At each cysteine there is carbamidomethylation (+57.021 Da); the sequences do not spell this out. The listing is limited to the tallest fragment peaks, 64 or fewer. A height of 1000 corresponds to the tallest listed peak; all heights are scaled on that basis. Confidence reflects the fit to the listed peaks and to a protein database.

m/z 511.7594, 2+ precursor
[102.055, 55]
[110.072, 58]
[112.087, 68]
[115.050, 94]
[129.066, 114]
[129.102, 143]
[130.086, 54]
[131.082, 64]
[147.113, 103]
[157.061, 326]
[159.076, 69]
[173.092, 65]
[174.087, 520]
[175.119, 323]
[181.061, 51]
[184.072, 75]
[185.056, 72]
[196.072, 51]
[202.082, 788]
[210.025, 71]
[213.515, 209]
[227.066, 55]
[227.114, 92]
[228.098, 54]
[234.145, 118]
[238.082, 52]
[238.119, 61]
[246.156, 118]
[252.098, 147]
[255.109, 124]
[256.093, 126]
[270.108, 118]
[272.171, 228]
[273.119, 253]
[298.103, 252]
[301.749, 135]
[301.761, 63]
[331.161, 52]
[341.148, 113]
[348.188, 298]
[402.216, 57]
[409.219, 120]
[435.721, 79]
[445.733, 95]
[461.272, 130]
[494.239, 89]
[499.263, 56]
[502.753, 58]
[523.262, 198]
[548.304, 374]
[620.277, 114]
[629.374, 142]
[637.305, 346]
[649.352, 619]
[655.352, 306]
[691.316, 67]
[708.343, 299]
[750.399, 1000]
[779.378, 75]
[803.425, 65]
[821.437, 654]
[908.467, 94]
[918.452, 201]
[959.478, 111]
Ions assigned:
147.113 → y1
234.145 → y2
348.188 → y3
461.272 → y4
548.304 → y5
649.352 → y6
750.399 → y7
821.437 → y8
908.467 → y9
202.082 → b2
273.119 → b3
129.102 → y1-H2O
130.086 → y1-NH3
331.161 → y3-NH3
803.425 → y8-H2O
402.216 → y8-H2O 2+
445.733 → y9-H2O 2+
184.072 → b2-H2O
185.056 → b2-NH3
255.109 → b3-H2O
256.093 → b3-NH3
174.087 → a2
502.753 → prec-H2O 2+
131.082 → int(SA-CO)
159.076 → int(SA)
173.092 → int(AT)
First choice: NSATTSLNSK (prob. 99%)
Formula: C40H71N13O18
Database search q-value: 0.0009
Protein match: T-complex protein 1 subunit delta (CCT4, P50991)
Peptide ends: one end was not made by the enzyme
Residues whose order the peaks leave open: none

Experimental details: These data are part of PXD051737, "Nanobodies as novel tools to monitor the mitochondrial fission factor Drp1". This one is from Homo sapiens. The sample: strain: U2OS; material: cell lysate pull-down (bound fraction); extract: nanotrap immunoprecipitation. Enzymatic digestion was performed using trypsin. The spectra were recorded on Q Exactive HF. Fragment peaks have been charge-reduced to 1+ wherever their charge could be determined.